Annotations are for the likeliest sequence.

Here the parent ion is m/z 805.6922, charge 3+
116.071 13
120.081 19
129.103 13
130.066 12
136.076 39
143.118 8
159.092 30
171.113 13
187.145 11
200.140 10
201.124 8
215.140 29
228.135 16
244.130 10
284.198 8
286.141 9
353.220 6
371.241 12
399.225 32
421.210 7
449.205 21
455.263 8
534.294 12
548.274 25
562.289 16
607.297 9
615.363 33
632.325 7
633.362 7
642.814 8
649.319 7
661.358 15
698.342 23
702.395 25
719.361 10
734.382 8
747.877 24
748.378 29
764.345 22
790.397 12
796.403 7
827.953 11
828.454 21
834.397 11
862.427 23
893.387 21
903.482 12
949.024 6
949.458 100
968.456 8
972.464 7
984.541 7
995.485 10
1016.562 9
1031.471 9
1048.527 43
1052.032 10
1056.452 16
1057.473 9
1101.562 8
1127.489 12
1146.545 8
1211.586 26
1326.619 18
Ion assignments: immonium F at 120.081, y1-H2O at 129.103, immonium Y at 136.076, immonium W at 159.092, a2 at 200.140, b2 at 228.135, y7 at 649.319, y8 at 764.345, y9 at 893.387, b9 at 1031.471, y10 at 1056.452, y11 at 1127.489
Sequence: VQSPIEDFDWAAYEN[Deamidated]GETAGSK
Probability correct: 90%
Modifications: deamidation on N15
Formula: C106H151N25O40
Precursor error: -0.1 ppm
Cleavages seen: 7 of 21
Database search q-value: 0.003
Measured neutral mass: 2414.055 Da
Order not shown by the fragments: V1-Q2, S3-D9, W10-A11, G16-K22

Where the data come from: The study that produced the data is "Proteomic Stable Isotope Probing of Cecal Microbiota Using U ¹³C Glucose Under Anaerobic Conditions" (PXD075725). Experimental condition: organism: mouse cecal microbiota; treatment: 100% U-13C glucose labelling; medium: deoxygenated M9 medium with 0.3 g/L sodium thioglycolate; setting: anaerobic incubation. Protein cleavage by trypsin. The peptide ions were fragmented by HCD; the mass spectrometer was Orbitrap Fusion Lumos.